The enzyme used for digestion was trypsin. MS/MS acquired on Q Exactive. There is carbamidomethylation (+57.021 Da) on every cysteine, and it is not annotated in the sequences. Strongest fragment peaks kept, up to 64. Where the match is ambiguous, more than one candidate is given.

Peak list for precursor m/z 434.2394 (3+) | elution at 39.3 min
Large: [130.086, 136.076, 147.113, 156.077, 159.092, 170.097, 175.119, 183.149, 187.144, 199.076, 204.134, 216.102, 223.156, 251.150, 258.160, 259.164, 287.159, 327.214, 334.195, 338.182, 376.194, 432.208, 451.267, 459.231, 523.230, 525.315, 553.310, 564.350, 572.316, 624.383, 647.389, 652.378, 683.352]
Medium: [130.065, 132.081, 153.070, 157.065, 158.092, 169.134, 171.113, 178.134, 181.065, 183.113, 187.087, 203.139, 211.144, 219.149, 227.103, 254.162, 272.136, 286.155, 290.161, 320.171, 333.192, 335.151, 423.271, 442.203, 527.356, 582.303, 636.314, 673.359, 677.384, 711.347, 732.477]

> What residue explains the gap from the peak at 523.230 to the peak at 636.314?
A residue mass of 113.084, that of leucine or isoleucine (L/I), matches the observed gap of 113.084.

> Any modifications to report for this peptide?
Yes. The peptide carries the following: oxidation on M8.

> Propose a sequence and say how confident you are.
HLSLLTIM(ox)SNR (prob. 99%)

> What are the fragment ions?
158.09: y1-NH3; 175.12: y1; 223.16: a2; 251.15: b2; 272.14: y2-NH3; 320.17: b3-H2O; 338.18: b3; 376.19: y3; 423.27: a4; 451.27: b4; 459.23: y4-CH4SO; 523.23: y4; 564.35: b5; 572.32: y5-CH4SO; 636.31: y5; 647.39: b6-H2O; 673.36: y6-CH4SO

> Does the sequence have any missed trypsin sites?
No, none.

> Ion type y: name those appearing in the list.
y1, y3, y4 and y5.

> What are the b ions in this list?
b2, b3, b4 and b5.

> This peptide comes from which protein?
Vitamin D-binding protein (GC, F6T0P6), residues 222 to 232.